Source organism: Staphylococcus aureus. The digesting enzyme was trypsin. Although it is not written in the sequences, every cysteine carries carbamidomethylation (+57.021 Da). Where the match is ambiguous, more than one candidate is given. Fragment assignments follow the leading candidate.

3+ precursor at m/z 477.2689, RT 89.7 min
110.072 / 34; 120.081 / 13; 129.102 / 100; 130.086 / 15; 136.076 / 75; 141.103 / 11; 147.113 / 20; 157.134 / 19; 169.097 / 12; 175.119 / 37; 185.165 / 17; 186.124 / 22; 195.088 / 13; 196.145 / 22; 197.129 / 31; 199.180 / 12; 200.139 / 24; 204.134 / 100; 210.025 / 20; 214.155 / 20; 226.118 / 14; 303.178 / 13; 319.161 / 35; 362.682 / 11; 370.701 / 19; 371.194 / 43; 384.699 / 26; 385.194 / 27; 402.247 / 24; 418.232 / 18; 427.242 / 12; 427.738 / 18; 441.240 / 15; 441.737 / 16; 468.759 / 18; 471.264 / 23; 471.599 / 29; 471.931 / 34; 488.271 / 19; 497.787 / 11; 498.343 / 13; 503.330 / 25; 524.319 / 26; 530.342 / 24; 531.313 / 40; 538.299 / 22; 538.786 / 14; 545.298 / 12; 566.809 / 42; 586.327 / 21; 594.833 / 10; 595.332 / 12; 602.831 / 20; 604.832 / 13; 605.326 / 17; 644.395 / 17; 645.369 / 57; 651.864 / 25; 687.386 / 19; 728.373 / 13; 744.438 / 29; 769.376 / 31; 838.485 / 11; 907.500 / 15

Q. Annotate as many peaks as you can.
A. [(147.113, "y1 +K"), (204.134, "y2 +G"), (319.161, "y3 +D"), (418.232, "y4 +V"), (531.313, "y5 +L"), (644.395, "y6 +I"), (838.485, "y8 +GH"), (488.271, "y9++ +H"), (545.298, "y10++ +N"), (594.833, "y11++ +V"), (129.102, "y1-H2O"), (130.086, "y1-NH3"), (769.376, "b7-NH3"), (384.699, "b7-H2O++"), (385.194, "b7-NH3++"), (441.240, "b8-H2O++"), (441.737, "b8-NH3++"), (497.787, "b9-H2O++"), (604.832, "b11-H2O++"), (605.326, "b11-NH3++"), (214.155, "a2"), (471.264, "precursor-H2O+++"), (471.599, "precursor-NH3+++"), (110.072, "immonium H"), (471.931, "precursor-NH3+++ 13C"), (595.332, "y11++ 13C")]

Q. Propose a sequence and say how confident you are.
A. QLVNHGHILVDGK
Confidence: firm, 99%
Likely co-fragmented peptide: KGIGPAYVDKVQR, charge 3, m/z 477.61; its peaks: y1 175.119, b2 186.124, y2 303.178, y3 402.247, b6 524.319, y4 530.342, y5 645.369, b7 687.386, y6 744.438, y7 907.500